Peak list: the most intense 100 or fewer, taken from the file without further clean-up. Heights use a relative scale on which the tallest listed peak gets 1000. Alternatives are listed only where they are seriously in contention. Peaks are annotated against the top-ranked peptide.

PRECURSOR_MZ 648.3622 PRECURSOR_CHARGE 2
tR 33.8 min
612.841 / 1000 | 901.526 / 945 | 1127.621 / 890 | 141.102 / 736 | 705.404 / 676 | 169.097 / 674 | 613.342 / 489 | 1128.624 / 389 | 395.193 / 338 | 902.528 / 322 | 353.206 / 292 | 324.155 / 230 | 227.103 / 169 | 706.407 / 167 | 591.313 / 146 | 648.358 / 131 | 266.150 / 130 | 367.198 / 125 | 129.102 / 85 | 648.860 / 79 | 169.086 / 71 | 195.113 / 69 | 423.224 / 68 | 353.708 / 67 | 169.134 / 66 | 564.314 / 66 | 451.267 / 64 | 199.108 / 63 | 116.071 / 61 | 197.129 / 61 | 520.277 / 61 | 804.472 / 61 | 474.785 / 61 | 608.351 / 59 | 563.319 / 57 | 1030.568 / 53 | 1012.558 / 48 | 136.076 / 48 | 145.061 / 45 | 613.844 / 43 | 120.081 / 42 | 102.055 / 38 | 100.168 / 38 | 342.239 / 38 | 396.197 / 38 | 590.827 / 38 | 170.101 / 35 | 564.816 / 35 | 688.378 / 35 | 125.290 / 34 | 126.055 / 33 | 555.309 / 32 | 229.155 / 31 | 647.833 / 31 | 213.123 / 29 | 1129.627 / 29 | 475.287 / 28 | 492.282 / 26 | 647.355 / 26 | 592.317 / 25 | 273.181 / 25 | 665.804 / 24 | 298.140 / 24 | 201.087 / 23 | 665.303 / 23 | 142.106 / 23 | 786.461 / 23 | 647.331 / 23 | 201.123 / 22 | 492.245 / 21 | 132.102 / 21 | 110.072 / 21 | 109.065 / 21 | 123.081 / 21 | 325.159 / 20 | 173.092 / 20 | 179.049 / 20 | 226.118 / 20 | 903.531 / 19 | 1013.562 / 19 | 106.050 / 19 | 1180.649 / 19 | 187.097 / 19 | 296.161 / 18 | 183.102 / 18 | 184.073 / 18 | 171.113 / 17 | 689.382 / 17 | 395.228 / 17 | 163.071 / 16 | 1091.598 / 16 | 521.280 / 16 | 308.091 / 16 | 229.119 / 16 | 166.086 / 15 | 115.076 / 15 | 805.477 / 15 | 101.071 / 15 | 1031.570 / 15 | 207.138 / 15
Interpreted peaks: y1 +P (116.071) | y6 (608.351) | y7 +P (705.404) | y7^2+ (353.206) | y8 +V (804.472) | y9 +P (901.526) | y9^2+ (451.267) | y10 +E (1030.568) | y11 +P (1127.621) | y11^2+ (564.314) | y12^2+ +P (612.841) | b2 +AP (169.097) | b3 +P (266.150) | b4 +E (395.193) | b5 +P (492.245) | b6 +V (591.313) | b11^2+ (555.309) | b12 +A (1180.649) | b12^2+ (590.827) | y10-H2O (1012.558) | b11-H2O (1091.598) | a2 (141.102) | a4 (367.198) | a6 (563.319) | precursor^2+ (648.358) | PV-CO internal (169.134) | PP internal (195.113) | PV internal (197.129) | PE-CO internal (199.108) | PE internal (227.103) | PPE internal (324.155) | PEPV internal (423.224) | PPEPV internal (520.277) | Imm-E (102.055) | a2 13C (142.106) | b2 13C (170.101) | PPE internal 13C (325.159) | y7^2+ 13C (353.708) | b4 13C (396.197) | PPEPV internal 13C (521.280) | y11^2+ 13C (564.816) | b6 13C (592.317) | y12^2+ 13C (613.342) | y12^2+ 13C2 (613.844) | precursor^2+ 13C (648.860) | y7 13C (706.407) | y8 13C (805.477) | y9 13C (902.528) | y9 13C2 (903.531) | y10-H2O 13C (1013.562) | y10 13C (1031.570) | y11 13C (1128.624) | y11 13C2 (1129.627)
Candidate: APPEPVPPPRAAP [firm]
Elemental formula: C60H94N16O16 | Monoisotopic mass: 1294.7034 Da | Share of listed intensity explained: 88% | Backbone bonds with an ion: 9 of 12 | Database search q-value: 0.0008 | Species: Mus musculus | Neutral mass: 1294.710 Da

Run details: This sample is of Mus musculus origin. Conditions of this sample: material: brain; strain: C57BL/KS; genotype: Lepr db/+; health: lean control; time: age 15 weeks. No digest: the peptides were measured without adding a protease. Precursors were fragmented using HCD.